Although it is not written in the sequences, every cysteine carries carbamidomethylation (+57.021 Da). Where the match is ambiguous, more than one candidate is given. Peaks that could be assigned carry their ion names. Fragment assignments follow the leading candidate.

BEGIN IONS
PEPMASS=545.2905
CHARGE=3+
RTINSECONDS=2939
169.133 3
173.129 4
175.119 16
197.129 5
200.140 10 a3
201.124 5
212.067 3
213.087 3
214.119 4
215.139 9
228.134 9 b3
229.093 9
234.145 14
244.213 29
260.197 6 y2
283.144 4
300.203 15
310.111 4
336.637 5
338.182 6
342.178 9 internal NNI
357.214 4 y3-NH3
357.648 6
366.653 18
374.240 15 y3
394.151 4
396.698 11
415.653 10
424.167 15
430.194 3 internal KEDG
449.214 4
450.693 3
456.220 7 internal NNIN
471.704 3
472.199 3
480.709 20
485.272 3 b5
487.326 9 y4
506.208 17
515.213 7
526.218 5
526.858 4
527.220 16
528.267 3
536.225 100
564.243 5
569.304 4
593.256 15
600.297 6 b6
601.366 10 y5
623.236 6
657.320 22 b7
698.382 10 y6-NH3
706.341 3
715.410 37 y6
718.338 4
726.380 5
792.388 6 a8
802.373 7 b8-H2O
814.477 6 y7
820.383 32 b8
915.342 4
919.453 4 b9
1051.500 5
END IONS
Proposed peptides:
#1 GGIKEDGYVNNINIK: 99%
Matched intensity: 33%
Cleavages seen: 10 of 14
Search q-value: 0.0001
Observed mass: 1632.850 Da
Order not fixed by the main ion series: G1-I3, K4-E5, I14-K15

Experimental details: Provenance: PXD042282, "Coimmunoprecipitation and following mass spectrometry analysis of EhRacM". Sample from Entamoeba histolytica HM-1:IMSS. Recorded for this sample: strain: HM-1:IMSS; material: trophozoites; genotype: HA-EhRacM overexpression; treatment: DSP crosslinking; medium: BIS medium; extract: anti-HA co-immunoprecipitation eluate. Peptides were generated by digestion with trypsin. Spectrometer: Orbitrap Fusion Lumos.